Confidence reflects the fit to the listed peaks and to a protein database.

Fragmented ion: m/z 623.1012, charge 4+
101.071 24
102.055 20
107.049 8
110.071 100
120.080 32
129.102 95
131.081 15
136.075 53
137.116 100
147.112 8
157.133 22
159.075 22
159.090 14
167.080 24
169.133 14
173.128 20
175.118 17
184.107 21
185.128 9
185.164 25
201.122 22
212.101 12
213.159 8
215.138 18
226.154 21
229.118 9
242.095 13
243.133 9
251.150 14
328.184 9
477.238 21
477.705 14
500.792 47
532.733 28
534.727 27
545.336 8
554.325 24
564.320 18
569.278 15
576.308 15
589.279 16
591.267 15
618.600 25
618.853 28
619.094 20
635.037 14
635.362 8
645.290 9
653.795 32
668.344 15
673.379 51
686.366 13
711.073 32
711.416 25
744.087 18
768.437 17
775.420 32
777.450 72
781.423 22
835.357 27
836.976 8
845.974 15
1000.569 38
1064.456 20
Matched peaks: [(147.112, "y1 +K"), (545.336, "y4 +IRE"), (775.420, "y6 +TE"), (1000.569, "y8 +PK"), (500.792, "y8++"), (777.450, "y14++"), (845.974, "y15++ +H"), (564.320, "y15+++"), (635.037, "y17+++ +VL"), (673.379, "y18+++ +D"), (711.073, "y19+++ +I"), (744.087, "y20+++ +V"), (129.102, "y1-H2O"), (768.437, "y14-H2O++"), (836.976, "y15-H2O++"), (242.095, "b2-H2O"), (569.278, "b5-H2O"), (668.344, "b6-H2O"), (781.423, "b7-H2O"), (101.071, "a1"), (618.600, "parent-H2O++++"), (328.184, "int(VID)"), (554.325, "int(PGKATV)"), (102.055, "imm. E"), (110.071, "imm. H"), (618.853, "parent-H2O++++ isotope")]
Top candidate: QMVIDVLHPGKATVPKTEIREK, 0.90
Elemental formula: C110H189N31O32S | Share of listed intensity explained: 49% | Backbone bonds with an ion: 10 of 21 | From protein: Small ribosomal subunit protein eS24 (RPS24, P62847)

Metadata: This sample is of Homo sapiens origin. Sample conditions: material: cell lysate; method: SILAC, Q Exactive; silac pair: MCF-10A vs MCF-7. Enzyme used for proteolysis: trypsin. Fragmentation method: HCD.